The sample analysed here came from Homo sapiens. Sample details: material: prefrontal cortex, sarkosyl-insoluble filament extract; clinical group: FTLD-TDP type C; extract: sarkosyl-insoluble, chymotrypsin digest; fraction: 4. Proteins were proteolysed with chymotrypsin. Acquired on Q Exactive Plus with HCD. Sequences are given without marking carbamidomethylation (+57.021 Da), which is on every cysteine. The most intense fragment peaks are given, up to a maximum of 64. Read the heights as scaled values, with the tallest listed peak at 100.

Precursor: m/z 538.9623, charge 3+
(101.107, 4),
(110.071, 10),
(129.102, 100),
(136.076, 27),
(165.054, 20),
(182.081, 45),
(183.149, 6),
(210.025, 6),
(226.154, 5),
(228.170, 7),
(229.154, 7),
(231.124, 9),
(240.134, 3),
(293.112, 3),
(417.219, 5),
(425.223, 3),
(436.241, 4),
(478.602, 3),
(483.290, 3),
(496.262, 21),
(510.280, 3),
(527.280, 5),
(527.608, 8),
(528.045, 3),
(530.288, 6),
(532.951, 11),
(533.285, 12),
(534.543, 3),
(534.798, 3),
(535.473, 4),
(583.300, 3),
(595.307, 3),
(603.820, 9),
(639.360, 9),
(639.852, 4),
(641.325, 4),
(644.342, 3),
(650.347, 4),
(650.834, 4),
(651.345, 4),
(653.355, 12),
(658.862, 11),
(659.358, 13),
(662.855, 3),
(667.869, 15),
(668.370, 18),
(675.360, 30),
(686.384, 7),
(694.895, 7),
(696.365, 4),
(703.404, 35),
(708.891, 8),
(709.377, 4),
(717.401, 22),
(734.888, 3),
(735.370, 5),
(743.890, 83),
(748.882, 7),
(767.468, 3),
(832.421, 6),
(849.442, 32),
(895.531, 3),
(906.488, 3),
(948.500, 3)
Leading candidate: KHGRTETIRPASVY (confidence 90%)
Elemental formula: C70H115N23O21
Theoretical neutral mass: 1613.8638 Da
Intensity explained: 45%
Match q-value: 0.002
Measured neutral mass: 1613.865 Da
What each peak is:
(101.107, 4) a1,
(110.071, 10) Imm-H,
(129.102, 100) ?,
(136.076, 27) Imm-Y,
(165.054, 20) ?,
(182.081, 45) y1,
(183.149, 6) ?,
(210.025, 6) ?,
(226.154, 5) ?,
(228.170, 7) ?,
(229.154, 7) ?,
(231.124, 9) ?,
(240.134, 3) ?,
(293.112, 3) ?,
(417.219, 5) ?,
(425.223, 3) ?,
(436.241, 4) ?,
(478.602, 3) ?,
(483.290, 3) ?,
(496.262, 21) y13^3+,
(510.280, 3) ?,
(527.280, 5) ?,
(527.608, 8) ?,
(528.045, 3) ?,
(530.288, 6) ?,
(532.951, 11) ?,
(533.285, 12) p-NH3^3+,
(534.543, 3) ?,
(534.798, 3) ?,
(535.473, 4) ?,
(583.300, 3) ?,
(595.307, 3) ?,
(603.820, 9) ?,
(639.360, 9) ?,
(639.852, 4) ?,
(641.325, 4) ?,
(644.342, 3) ?,
(650.347, 4) ?,
(650.834, 4) ?,
(651.345, 4) ?,
(653.355, 12) ?,
(658.862, 11) b12-H2O^2+,
(659.358, 13) b12-NH3^2+,
(662.855, 3) ?,
(667.869, 15) b12^2+,
(668.370, 18) b12^2+ iso1,
(675.360, 30) y12^2+,
(686.384, 7) ?,
(694.895, 7) ?,
(696.365, 4) ?,
(703.404, 35) ?,
(708.891, 8) b13-NH3^2+,
(709.377, 4) b6,
(717.401, 22) b13^2+,
(734.888, 3) y13-H2O^2+,
(735.370, 5) y13-NH3^2+,
(743.890, 83) y13^2+,
(748.882, 7) ?,
(767.468, 3) ?,
(832.421, 6) ?,
(849.442, 32) ?,
(895.531, 3) ?,
(906.488, 3) ?,
(948.500, 3) ?